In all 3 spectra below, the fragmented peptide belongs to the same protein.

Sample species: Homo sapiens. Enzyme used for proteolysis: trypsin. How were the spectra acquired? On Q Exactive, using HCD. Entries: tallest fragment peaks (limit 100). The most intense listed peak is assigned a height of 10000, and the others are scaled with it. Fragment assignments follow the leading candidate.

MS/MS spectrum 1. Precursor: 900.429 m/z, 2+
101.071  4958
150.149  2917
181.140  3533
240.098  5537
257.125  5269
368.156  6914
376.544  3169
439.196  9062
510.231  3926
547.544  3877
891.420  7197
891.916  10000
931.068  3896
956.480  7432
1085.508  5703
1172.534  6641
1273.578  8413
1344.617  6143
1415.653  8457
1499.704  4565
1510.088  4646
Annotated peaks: [(181.14, "y_1 +R(+6.02)"), (956.48, "y_9"), (1085.51, "y_10 +E"), (1172.53, "y_11 +S"), (1273.58, "y_12 +T"), (1344.62, "y_13 +A"), (1415.65, "y_14 +A"), (257.13, "b_2 +QQ"), (240.10, "b_2-NH3"), (368.16, "b_3-NH3"), (439.20, "b_4-NH3"), (510.23, "b_5-NH3"), (101.07, "a_1"), (891.42, "prec-H2O++"), (891.92, "prec-NH3++")]
Possible identities: {"QQQAATSESSQSEASVR(+6.02)": "99%"}

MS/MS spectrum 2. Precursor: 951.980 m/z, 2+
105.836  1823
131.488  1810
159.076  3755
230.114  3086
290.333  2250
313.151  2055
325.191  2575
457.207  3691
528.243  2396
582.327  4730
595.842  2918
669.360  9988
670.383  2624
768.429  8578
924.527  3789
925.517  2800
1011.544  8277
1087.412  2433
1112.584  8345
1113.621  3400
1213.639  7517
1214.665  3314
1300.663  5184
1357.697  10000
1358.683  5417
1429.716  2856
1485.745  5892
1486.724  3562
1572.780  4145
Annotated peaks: [(325.19, "y_3 +GSR(+6.02)"), (582.33, "y_6 +GSL"), (669.36, "y_7 +S"), (768.43, "y_8 +V"), (924.53, "y_10 +GV"), (1011.54, "y_11 +S"), (1112.58, "y_12 +T"), (1213.64, "y_13 +T"), (1300.66, "y_14 +S"), (1357.70, "y_15 +G"), (1485.75, "y_17 +GA"), (1572.78, "y_18 +S"), (159.08, "b_2 +SA"), (230.11, "b_3 +A"), (313.15, "b_4-H2O"), (457.21, "b_6-H2O"), (528.24, "b_7-H2O")]
Possible identities: {"SAATSGAGSTTSGVVSGSLGSR(+6.02)": "99%"}

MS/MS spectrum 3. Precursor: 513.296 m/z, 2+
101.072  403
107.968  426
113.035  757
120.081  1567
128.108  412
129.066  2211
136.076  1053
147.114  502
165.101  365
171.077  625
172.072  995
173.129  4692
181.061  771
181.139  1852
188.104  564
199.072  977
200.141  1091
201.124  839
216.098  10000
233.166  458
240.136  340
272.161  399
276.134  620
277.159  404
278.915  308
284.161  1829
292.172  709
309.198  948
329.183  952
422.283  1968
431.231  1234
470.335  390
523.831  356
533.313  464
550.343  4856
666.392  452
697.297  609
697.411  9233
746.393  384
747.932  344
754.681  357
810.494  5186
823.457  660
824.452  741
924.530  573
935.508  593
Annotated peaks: [(181.14, "y_1 +R(+6.02)"), (309.20, "y_2 +Q"), (422.28, "y_3 +I"), (550.34, "y_4 +Q"), (697.41, "y_5 +F"), (810.49, "y_6 +I"), (924.53, "y_7 +N"), (216.10, "b_2 +TN"), (329.18, "b_3 +I"), (292.17, "y_2-NH3"), (533.31, "y_4-NH3"), (199.07, "b_2-NH3"), (188.10, "a_2"), (276.13, "FQ internal"), (101.07, "immonium Q"), (120.08, "immonium F")]
Possible identities: {"TNIFQIQR(+6.02)": "99%"}

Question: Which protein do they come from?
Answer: E3 ubiquitin-protein ligase HUWE1 (HUWE1, Q7Z6Z7).